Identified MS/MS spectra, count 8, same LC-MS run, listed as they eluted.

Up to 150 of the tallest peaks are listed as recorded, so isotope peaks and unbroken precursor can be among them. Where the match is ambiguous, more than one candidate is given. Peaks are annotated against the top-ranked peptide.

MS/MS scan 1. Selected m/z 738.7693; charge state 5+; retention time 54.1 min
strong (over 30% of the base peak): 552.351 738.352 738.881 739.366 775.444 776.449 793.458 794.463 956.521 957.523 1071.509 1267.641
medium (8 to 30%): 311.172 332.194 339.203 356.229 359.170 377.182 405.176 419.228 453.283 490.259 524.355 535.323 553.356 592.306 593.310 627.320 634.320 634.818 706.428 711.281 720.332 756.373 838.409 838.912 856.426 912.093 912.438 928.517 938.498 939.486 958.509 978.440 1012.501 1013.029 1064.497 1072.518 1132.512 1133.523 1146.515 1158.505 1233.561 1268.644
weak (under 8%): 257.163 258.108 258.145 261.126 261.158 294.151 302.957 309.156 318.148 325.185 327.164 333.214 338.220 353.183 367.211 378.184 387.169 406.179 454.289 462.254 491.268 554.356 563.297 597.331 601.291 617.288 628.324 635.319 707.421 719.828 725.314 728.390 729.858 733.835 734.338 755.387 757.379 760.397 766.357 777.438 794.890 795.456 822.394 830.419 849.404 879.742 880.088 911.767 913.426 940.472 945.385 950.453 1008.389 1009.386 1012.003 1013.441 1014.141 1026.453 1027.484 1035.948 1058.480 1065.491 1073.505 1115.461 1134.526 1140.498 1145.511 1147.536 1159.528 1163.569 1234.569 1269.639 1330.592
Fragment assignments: 332.194 is y3 | 419.228 is y4 | 490.259 is y5 | 627.320 is y6 | 755.387 is y7 | 856.426 is y8 | 1071.509 is y10 | 1267.641 is y12 | 634.320 is y12^2 | 794.890 is y15^2 | 838.409 is y16^2 | 1012.003 is y19^2 | 911.767 is y25^3 | 1014.141 is y28^3 | 356.229 is b3 | 453.283 is b4 | 552.351 is b5 | 706.428 is b7 | 793.458 is b8 | 956.521 is b9 | 257.163 is y2-H2O | 258.145 is y2-NH3 | 338.220 is b3-H2O | 339.203 is b3-NH3 | 535.323 is b5-NH3 | 775.444 is b8-H2O | 938.498 is b9-H2O | 939.486 is b9-NH3 | 756.373 is b14-H2O^2 | 524.355 is a5 | 309.156 is internal-PTQ-H2O | 311.172 is internal-NPV | 325.185 is internal-LNP | 327.164 is internal-PTQ | 405.176 is internal-PGSY | 406.179 is internal-PGSY 13C | 454.289 is b4 13C | 553.356 is b5 13C | 554.356 is b5 13C2 | 628.324 is y6 13C | 634.818 is y12^2 13C | 635.319 is y12^2 13C2 | 776.449 is b8-H2O 13C | 794.463 is b8 13C | 838.912 is y16^2 13C | 957.523 is b9 13C | 1012.501 is y19^2 13C | 1072.518 is y10 13C | 1268.644 is y12 13C | 1269.639 is y12 13C2
Assignment: KLNPVPGSYPTQSC[Carbamidomethyl]HPHLSPSHPVSQTQHASGQK at M+1
How sure: 0.90
Runners-up: nothing close
Elemental formula: C159H246N50O50S
Intensity explained: 58%
Order not fixed by the main ion series: K1-N3, P10-H15, P16-L18, P20-H22, P23-V24, S25-Q26, G32-K34

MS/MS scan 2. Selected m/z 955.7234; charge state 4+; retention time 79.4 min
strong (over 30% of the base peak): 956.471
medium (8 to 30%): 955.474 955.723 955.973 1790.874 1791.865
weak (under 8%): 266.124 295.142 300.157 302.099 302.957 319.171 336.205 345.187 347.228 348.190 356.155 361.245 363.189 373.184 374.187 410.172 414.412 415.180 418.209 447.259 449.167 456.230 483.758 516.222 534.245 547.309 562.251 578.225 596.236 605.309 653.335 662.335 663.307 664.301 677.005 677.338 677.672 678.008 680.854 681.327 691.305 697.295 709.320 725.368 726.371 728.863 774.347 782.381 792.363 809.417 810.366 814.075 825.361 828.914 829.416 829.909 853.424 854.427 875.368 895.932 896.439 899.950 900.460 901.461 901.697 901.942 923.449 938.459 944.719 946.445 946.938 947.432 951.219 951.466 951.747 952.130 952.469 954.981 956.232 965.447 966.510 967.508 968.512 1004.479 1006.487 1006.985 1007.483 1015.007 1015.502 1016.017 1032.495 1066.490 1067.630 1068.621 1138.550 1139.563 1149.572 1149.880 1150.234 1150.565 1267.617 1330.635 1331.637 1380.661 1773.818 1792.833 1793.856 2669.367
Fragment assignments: 319.171 is y3 | 456.230 is y4 | 725.368 is y7 | 363.189 is y7^2 | 853.424 is y8 | 966.510 is y9 | 483.758 is y9^2 | 1138.550 is y11 | 1267.617 is y12 | 1380.661 is y13 | 1790.874 is y17 | 895.932 is y17^2 | 1149.572 is y31^3 | 373.184 is b3 | 809.417 is b7 | 923.449 is b8 | 782.381 is b13^2 | 1015.007 is b17^2 | 677.005 is b17^3 | 418.209 is y8-H2O^2 | 1773.818 is y17-NH3 | 356.155 is b3-NH3 | 899.950 is b15-H2O^2 | 1006.487 is b17-NH3^2 | 345.187 is a3 | 951.219 is prec-NH3^4 | 955.474 is prec^4 | 300.157 is internal-IEG | 302.099 is internal-EGD | 415.180 is internal-IEGD | 374.187 is b3 13C | 677.338 is b17^3 13C | 677.672 is b17^3 13C2 | 678.008 is b17^3 13C3 | 726.371 is y7 13C | 854.427 is y8 13C | 896.439 is y17^2 13C | 951.466 is prec-NH3^4 13C | 955.723 is prec^4 13C | 955.973 is prec^4 13C2 | 956.232 is prec^4 13C3 | 967.508 is y9 13C | 968.512 is y9 13C2 | 1006.985 is b17-NH3^2 13C | 1007.483 is b17-NH3^2 13C2 | 1015.502 is b17^2 13C | 1139.563 is y11 13C | 1791.865 is y17 13C
Assignment: TDRPLPENPYHSRPRPDPSPEIEGDLQPATHGSR at M+1
How sure: 0.90
Runners-up: nothing close
Elemental formula: C163H252N52O55
Intensity explained: 43%
Order not fixed by the main ion series: T1-R3, P4-E7, P9-R13, P14-D17, P18-E21, G24-D25, P28-T30, G32-R34

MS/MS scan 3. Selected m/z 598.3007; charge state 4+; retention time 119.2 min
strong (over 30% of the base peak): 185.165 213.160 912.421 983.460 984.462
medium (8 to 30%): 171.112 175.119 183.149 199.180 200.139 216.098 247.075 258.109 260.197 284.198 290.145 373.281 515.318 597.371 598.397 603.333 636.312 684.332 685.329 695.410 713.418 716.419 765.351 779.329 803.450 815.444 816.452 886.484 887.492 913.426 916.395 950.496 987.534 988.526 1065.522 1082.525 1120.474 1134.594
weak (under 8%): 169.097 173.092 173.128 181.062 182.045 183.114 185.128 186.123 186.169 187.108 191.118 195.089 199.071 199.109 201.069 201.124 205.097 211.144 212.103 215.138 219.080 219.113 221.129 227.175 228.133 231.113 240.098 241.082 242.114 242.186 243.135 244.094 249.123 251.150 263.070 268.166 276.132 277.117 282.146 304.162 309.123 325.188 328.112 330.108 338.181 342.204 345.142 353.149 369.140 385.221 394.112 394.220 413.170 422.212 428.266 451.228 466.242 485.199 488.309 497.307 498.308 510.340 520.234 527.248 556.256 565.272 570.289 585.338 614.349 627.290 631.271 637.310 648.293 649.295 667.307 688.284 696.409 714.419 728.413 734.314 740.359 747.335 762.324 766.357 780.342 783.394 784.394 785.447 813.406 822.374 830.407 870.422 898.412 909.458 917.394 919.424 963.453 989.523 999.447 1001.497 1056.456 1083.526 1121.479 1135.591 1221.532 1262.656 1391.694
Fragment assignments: 260.197 is y2 | 373.281 is y3 | 510.340 is y4 | 728.413 is y6 | 815.444 is y7 | 886.484 is y8 | 987.534 is y9 | 1134.594 is y10 | 1262.656 is y11 | 1391.694 is y12 | 200.139 is b2 | 221.129 is b5^2 | 570.289 is b6 | 684.332 is b7 | 783.394 is b8 | 242.186 is y2-H2O | 183.114 is b2-NH3 | 169.097 is b4-NH3^2 | 667.307 is b7-NH3 | 784.394 is b8 13C | 816.452 is y7 13C | 887.492 is y8 13C | 1135.591 is y10 13C
Assignment: AKGPSENVSQEQFTASMSHLLK at M+1
How sure: 0.85
Runners-up: nothing close
Elemental formula: C102H165N29O35S
Intensity explained: 18%
Order not fixed by the main ion series: A1-K2, G3-S5, S9-Q10, M17-S18, L21-K22
Probably co-isolated: IVAFENAFER (2+, m/z 598.31): 175.119 is y1 | 213.160 is b2 | 284.198 is b3 | 304.162 is y2 | 451.228 is y3 | 636.312 is y5 | 765.351 is y6 | 912.421 is y7 | 983.460 is y8 | 1082.525 is y9

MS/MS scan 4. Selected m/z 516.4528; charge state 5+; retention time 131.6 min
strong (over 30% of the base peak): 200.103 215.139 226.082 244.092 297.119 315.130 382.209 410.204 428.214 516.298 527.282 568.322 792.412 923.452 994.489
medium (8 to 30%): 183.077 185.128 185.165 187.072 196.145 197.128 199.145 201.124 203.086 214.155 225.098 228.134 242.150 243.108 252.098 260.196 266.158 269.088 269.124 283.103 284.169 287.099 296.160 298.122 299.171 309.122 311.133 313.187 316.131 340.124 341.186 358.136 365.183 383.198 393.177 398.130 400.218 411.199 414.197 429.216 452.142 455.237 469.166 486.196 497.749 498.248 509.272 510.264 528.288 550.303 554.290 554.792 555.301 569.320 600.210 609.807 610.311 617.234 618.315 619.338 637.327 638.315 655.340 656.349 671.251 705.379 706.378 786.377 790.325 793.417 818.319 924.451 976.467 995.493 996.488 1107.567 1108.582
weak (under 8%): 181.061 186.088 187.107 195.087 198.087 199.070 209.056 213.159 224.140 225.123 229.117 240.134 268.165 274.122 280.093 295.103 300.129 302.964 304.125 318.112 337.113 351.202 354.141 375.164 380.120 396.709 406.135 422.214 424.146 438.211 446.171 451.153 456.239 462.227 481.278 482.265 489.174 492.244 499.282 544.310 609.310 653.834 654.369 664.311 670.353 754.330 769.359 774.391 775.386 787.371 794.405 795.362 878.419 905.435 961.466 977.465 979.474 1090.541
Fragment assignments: 284.169 is y2 | 455.237 is y4 | 568.322 is y5 | 705.379 is y6 | 792.412 is y7 | 396.709 is y7^2 | 923.452 is y8 | 462.227 is y8^2 | 994.489 is y9 | 497.749 is y9^2 | 1107.567 is y10 | 554.290 is y10^2 | 618.315 is y11^2 | 653.834 is y12^2 | 244.092 is b2 | 315.130 is b3 | 428.214 is b4 | 527.282 is b5 | 655.340 is b6 | 786.377 is b7 | 438.211 is y4-NH3 | 905.435 is y8-H2O | 1090.541 is y10-NH3 | 609.310 is y11-H2O^2 | 609.807 is y11-NH3^2 | 226.082 is b2-H2O | 297.119 is b3-H2O | 410.204 is b4-H2O | 509.272 is b5-H2O | 637.327 is b6-H2O | 638.315 is b6-NH3 | 769.359 is b7-NH3 | 400.218 is a4 | 185.128 is internal-AL | 185.165 is internal-LV-CO | 186.088 is internal-NA | 187.072 is internal-AD | 195.087 is internal-GH | 200.103 is internal-QA | 203.086 is internal-MA | 213.159 is internal-LV | 214.155 is internal-QL-CO | 225.098 is internal-SH | 228.134 is internal-VQ | 242.150 is internal-QL | 243.108 is internal-NQ | 287.099 is internal-DGN | 299.171 is internal-NAL | 300.129 is internal-GNQ | 313.187 is internal-AQL | 318.112 is internal-MAD | 358.136 is internal-ADGN | 422.214 is internal-HLNG | 446.171 is internal-QMAD | 298.122 is b3-H2O 13C | 316.131 is b3 13C | 429.216 is b4 13C | 456.239 is y4 13C | 498.248 is y9^2 13C | 528.288 is b5 13C | 554.792 is y10^2 13C | 610.311 is y11-NH3^2 13C | 656.349 is b6 13C | 706.378 is y6 13C | 793.417 is y7 13C | 924.451 is y8 13C | 995.493 is y9 13C | 996.488 is y9 13C2
Assignment: ENALVQMADGNQAQLAMSHLNGHK at M+1
How sure: 0.90
Runners-up: nothing close
Elemental formula: C106H173N35O36S2
Intensity explained: 60%
Order not fixed by the main ion series: E1-N2, A8-Q12, N21-G22, H23-K24

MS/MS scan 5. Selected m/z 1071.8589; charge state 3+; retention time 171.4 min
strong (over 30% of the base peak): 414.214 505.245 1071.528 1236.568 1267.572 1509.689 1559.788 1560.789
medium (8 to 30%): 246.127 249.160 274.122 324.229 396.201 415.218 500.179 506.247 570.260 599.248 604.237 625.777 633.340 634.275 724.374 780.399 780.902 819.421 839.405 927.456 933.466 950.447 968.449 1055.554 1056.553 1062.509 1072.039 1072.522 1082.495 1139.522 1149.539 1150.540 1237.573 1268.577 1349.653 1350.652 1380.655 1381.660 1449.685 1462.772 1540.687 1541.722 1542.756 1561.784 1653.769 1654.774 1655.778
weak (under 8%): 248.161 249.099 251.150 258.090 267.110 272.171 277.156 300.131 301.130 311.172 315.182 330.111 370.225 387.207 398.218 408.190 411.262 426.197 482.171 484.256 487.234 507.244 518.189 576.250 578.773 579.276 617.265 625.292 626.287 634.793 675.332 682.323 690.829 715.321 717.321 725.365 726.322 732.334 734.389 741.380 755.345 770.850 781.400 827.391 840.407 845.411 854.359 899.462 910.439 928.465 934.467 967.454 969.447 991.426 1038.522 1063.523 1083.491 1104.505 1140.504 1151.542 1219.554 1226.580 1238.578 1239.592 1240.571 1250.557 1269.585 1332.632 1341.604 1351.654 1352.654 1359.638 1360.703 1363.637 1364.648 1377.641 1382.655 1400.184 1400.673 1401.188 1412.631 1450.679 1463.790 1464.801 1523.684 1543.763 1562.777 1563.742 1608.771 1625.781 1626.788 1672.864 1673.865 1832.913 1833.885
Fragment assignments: 248.161 is y2 | 408.190 is y3 | 505.245 is y4 | 633.340 is y5 | 819.421 is y6 | 933.466 is y7 | 1062.509 is y8 | 1149.539 is y9 | 1236.568 is y10 | 1349.653 is y11 | 675.332 is y11^2 | 1559.788 is y13 | 780.399 is y13^2 | 1672.864 is y14 | 1832.913 is y15 | 1400.184 is y24^2 | 277.156 is b2 | 414.214 is b3 | 724.374 is b6 | 839.405 is b7 | 968.449 is b8 | 1082.495 is b9 | 1139.522 is b10 | 570.260 is b10^2 | 1267.572 is b11 | 1380.655 is b12 | 690.829 is b12^2 | 1540.687 is b13 | 770.850 is b13^2 | 1653.769 is b14 | 827.391 is b14^2 | 487.234 is y4-H2O | 1219.554 is y10-NH3 | 1332.632 is y11-NH3 | 1542.756 is y13-NH3 | 1541.722 is y26-NH3^2 | 396.201 is b3-H2O | 950.447 is b8-H2O | 1250.557 is b11-NH3 | 625.292 is b11-H2O^2 | 625.777 is b11-NH3^2 | 1363.637 is b12-NH3 | 682.323 is b12-NH3^2 | 249.160 is a2 | 1352.654 is a12 | 1625.781 is a14 | 1071.528 is prec^3 | 246.127 is internal-IC[Carbamidomethyl]-CO | 258.090 is internal-PC[Carbamidomethyl] | 274.122 is internal-IC[Carbamidomethyl] | 300.131 is internal-NGQ | 301.130 is internal-YH | 311.172 is internal-PNV | 315.182 is internal-WK | 324.229 is internal-LPI | 387.207 is internal-IC[Carbamidomethyl]L | 411.262 is internal-PIIS | 426.197 is internal-PNVD | 415.218 is b3 13C | 506.247 is y4 13C | 780.902 is y13^2 13C | 781.400 is y13^2 13C2 | 840.407 is b7 13C | 934.467 is y7 13C | 969.447 is b8 13C | 1083.491 is b9 13C | 1150.540 is y9 13C | 1151.542 is y9 13C2 | 1237.573 is y10 13C | 1238.578 is y10 13C2 | 1239.592 is y10 13C3 | 1268.577 is b11 13C | 1269.585 is b11 13C2 | 1350.652 is y11 13C | 1351.654 is y11 13C2 | 1364.648 is b12-NH3 13C | 1381.660 is b12 13C | 1382.655 is b12 13C2 | 1543.763 is y13-NH3 13C | 1560.789 is y13 13C | 1561.784 is y13 13C2 | 1562.777 is y13 13C3 | 1626.788 is a14 13C | 1654.774 is b14 13C | 1655.778 is b14 13C2 | 1673.865 is y14 13C
Assignment: IYHPNVDENGQIC[Carbamidomethyl]LPIISSENWKPC[Carbamidomethyl]TK at M+1
How sure: 0.90
Runners-up: nothing close
Elemental formula: C141H218N38O44S2
Intensity explained: 70%
Order not fixed by the main ion series: I1-Y2, P4-V6, P15-I16, T26-K27

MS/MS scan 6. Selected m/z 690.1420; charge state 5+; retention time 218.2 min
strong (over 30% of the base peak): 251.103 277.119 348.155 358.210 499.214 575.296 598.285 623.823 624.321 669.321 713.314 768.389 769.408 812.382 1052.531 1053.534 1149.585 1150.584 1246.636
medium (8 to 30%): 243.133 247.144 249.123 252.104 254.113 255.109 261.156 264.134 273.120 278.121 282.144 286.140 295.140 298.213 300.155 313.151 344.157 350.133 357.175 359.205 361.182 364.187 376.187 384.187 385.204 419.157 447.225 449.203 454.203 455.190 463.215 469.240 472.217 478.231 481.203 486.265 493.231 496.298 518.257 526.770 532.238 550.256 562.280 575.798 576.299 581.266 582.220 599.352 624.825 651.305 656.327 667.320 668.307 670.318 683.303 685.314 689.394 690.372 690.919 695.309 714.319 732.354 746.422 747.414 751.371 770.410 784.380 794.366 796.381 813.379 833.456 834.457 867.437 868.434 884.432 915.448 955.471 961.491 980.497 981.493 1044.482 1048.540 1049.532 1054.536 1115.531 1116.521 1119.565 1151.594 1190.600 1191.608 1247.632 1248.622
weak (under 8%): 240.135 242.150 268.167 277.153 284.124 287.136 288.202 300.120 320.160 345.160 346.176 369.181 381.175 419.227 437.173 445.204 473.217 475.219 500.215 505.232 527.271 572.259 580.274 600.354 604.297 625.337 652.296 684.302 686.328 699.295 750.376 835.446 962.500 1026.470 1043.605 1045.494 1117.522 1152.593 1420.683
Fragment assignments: 288.202 is y2 | 496.298 is y4 | 656.327 is y5 | 769.408 is y6 | 385.204 is y6^2 | 884.432 is y7 | 955.471 is y8 | 1052.531 is y9 | 526.770 is y9^2 | 1149.585 is y10 | 575.296 is y10^2 | 1246.636 is y11 | 623.823 is y11^2 | 1420.683 is y13 | 251.103 is b2 | 364.187 is b3 | 493.231 is b4 | 550.256 is b5 | 713.314 is b6 | 812.382 is b7 | 320.160 is y5-NH3^2 | 469.240 is y8-H2O^2 | 518.257 is y9-NH3^2 | 751.371 is y14-H2O^2 | 346.176 is b3-H2O | 475.219 is b4-H2O | 532.238 is b5-H2O | 695.309 is b6-H2O | 794.366 is b7-H2O | 685.314 is a6 | 686.328 is prec-H2O^5 | 264.134 is internal-SPP-H2O | 282.144 is internal-SPP | 284.124 is internal-PAD | 286.140 is internal-ADV | 287.136 is internal-SQA | 295.140 is internal-PSQ-H2O | 300.155 is internal-IEG | 313.151 is internal-PSQ | 348.155 is internal-FEA | 350.133 is internal-EGY | 357.175 is internal-ADVA | 376.187 is internal-VFE | 381.175 is internal-PPAD | 384.187 is internal-PSQA | 447.225 is internal-YVPS | 449.203 is internal-EGYV | 463.215 is internal-YIEG | 478.231 is internal-PPPAD | 499.214 is internal-PSQAD | 598.285 is internal-PSQADV | 252.104 is b2 13C | 500.215 is internal-PSQAD 13C | 527.271 is y9^2 13C | 575.798 is y10^2 13C | 576.299 is y10^2 13C2 | 624.321 is y11^2 13C | 624.825 is y11^2 13C2 | 714.319 is b6 13C | 770.410 is y6 13C | 813.379 is b7 13C | 1053.534 is y9 13C | 1054.536 is y9 13C2 | 1150.584 is y10 13C | 1151.594 is y10 13C2 | 1152.593 is y10 13C3 | 1247.632 is y11 13C
Assignment: SYIEGYVPSQADVAVFEAVSSPPPADLC[Carbamidomethyl]HALR at M+1
How sure: 0.90
Runners-up: nothing close
Elemental formula: C154H233N39O49S
Intensity explained: 58%
Order not fixed by the main ion series: S1-Y2, P8-V19, H29-A30, L31-R32

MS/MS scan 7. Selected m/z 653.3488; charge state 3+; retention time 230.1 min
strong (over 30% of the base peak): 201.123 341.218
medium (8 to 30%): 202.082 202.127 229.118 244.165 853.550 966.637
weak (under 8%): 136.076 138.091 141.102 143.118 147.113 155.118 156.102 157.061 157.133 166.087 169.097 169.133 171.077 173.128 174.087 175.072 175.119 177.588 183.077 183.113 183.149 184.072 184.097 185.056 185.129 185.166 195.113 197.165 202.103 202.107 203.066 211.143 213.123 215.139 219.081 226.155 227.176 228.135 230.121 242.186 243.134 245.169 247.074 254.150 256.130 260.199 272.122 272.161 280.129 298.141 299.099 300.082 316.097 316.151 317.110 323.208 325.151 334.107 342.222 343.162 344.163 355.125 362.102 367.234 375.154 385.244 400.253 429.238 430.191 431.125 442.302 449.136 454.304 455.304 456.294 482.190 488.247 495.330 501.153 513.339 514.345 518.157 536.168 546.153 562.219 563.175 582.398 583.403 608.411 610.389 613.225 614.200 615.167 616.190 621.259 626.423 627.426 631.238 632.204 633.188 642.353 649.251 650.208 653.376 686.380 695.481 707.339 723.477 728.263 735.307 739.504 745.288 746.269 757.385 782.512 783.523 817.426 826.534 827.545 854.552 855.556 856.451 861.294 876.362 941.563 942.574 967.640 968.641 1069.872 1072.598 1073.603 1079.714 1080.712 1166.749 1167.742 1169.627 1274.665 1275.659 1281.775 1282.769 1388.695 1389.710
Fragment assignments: 147.113 is y1 | 244.165 is y2 | 341.218 is y3 | 454.304 is y4 | 582.398 is y5 | 695.481 is y6 | 782.512 is y7 | 853.550 is y8 | 966.637 is y9 | 1079.714 is y10 | 1166.749 is y11 | 1281.775 is y12 | 229.118 is b2 | 343.162 is b3 | 430.191 is b4 | 226.155 is y2-H2O | 323.208 is y3-H2O | 856.451 is y16-NH3^2 | 325.151 is b3-H2O | 861.294 is b8-NH3 | 201.123 is a2 | 157.133 is internal-LA-CO | 174.087 is internal-NS-CO | 175.072 is internal-SD-CO | 183.149 is internal-LP-CO | 184.072 is internal-NS-H2O | 185.056 is internal-SD-H2O | 185.129 is internal-LA | 195.113 is internal-PP | 202.082 is internal-NS | 203.066 is internal-SD | 211.143 is internal-LP | 219.081 is internal-DM-CO | 227.176 is internal-IL | 228.135 is internal-LN | 242.186 is internal-LK | 247.074 is internal-DM | 254.150 is internal-LAS-H2O | 272.161 is internal-LAS | 298.141 is internal-DSI-H2O | 299.099 is internal-NSD-H2O | 316.097 is internal-SDM-H2O | 316.151 is internal-DSI | 317.110 is internal-NSD | 334.107 is internal-SDM | 362.102 is internal-DMD | 385.244 is internal-SILA | 400.253 is internal-ASLK | 429.238 is internal-DSIL | 442.302 is internal-SLKL | 449.136 is internal-SDMD | 230.121 is b2 13C | 245.169 is y2 13C | 342.222 is y3 13C | 344.163 is b3 13C | 455.304 is y4 13C | 583.403 is y5 13C | 854.552 is y8 13C | 855.556 is y8 13C2 | 967.640 is y9 13C | 968.641 is y9 13C2 | 1080.712 is y10 13C | 1167.742 is y11 13C | 1282.769 is y12 13C
Assignment: DLNSDMDSILASLKLPPK at M+1
How sure: 0.90
Runners-up: nothing close
Elemental formula: C85H145N21O29S
Intensity explained: 73%
Order not fixed by the main ion series: D1-L2, D5-M6

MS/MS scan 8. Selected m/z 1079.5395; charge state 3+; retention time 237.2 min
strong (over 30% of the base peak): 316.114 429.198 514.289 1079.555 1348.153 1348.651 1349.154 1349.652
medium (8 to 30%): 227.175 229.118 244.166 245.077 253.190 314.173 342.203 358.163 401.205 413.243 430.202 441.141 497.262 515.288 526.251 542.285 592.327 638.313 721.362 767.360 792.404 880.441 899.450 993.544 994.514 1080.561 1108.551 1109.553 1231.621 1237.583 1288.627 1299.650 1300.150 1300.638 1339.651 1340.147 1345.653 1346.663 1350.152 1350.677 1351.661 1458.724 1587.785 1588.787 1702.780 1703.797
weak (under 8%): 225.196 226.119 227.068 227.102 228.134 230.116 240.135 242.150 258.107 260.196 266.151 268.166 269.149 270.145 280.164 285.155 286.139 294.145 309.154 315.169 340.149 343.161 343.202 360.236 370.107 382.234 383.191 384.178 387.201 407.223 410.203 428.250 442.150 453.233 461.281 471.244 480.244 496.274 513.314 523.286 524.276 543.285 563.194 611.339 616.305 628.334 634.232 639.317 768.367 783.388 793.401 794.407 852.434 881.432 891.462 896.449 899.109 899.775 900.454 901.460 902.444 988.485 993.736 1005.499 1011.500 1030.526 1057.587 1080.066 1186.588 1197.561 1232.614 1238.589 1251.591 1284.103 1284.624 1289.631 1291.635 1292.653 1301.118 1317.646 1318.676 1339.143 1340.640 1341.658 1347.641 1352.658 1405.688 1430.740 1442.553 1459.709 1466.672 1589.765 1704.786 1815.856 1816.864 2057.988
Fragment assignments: 360.236 is y3 | 461.281 is y4 | 592.327 is y5 | 721.362 is y6 | 792.404 is y7 | 891.462 is y8 | 1005.499 is y9 | 1231.621 is y11 | 616.305 is y11^2 | 1288.627 is y12 | 1345.653 is y13 | 1458.724 is y14 | 1587.785 is y15 | 1702.780 is y16 | 1815.856 is y17 | 2057.988 is y19 | 1299.650 is y24^2 | 1348.153 is y25^2 | 314.173 is b3 | 429.198 is b4 | 542.285 is b5 | 988.485 is y9-NH3 | 899.450 is y17-H2O^2 | 1339.143 is y25-H2O^2 | 1339.651 is y25-NH3^2 | 524.276 is b5-H2O | 401.205 is a4 | 514.289 is a5 | 228.134 is internal-LGG | 285.155 is internal-NVA | 309.154 is internal-PPN | 316.114 is internal-AED | 342.203 is internal-LID | 343.161 is internal-ENV | 410.203 is internal-PPNT | 471.244 is internal-LDEL | 523.286 is internal-PPNTL | 638.313 is internal-PPNTLD | 430.202 is b4 13C | 515.288 is a5 13C | 543.285 is b5 13C | 639.317 is internal-PPNTLD 13C | 793.401 is y7 13C | 794.407 is y7 13C2 | 1232.614 is y11 13C | 1289.631 is y12 13C | 1300.150 is y24^2 13C | 1340.147 is y25-NH3^2 13C | 1340.640 is y25-NH3^2 13C2 | 1346.663 is y13 13C | 1348.651 is y25^2 13C | 1349.154 is y25^2 13C2 | 1349.652 is y25^2 13C3 | 1588.787 is y15 13C | 1703.797 is y16 13C | 1704.786 is y16 13C2 | 1816.864 is y17 13C
Assignment: LAEDLPPNTLDELIDELGGPENVAEMTGRK
How sure: 0.99
Runners-up: nothing close
Elemental formula: C138H226N36O51S
Error: +1.5 ppm
Intensity explained: 60%
Order not fixed by the main ion series: L1-E3, P7-D11, E12-L13, P20-E21, G28-K30

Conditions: The sample was prepared from Homo sapiens. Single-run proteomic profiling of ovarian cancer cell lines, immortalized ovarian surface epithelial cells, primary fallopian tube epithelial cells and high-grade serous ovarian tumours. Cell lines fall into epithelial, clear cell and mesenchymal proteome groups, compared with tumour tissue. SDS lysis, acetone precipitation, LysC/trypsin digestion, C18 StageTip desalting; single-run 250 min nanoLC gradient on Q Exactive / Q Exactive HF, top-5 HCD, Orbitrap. Experimental condition: material: cell line; strain: OVCAR5. Proteins were subjected to digestion with trypsin. Tandem mass spectra were obtained by HCD.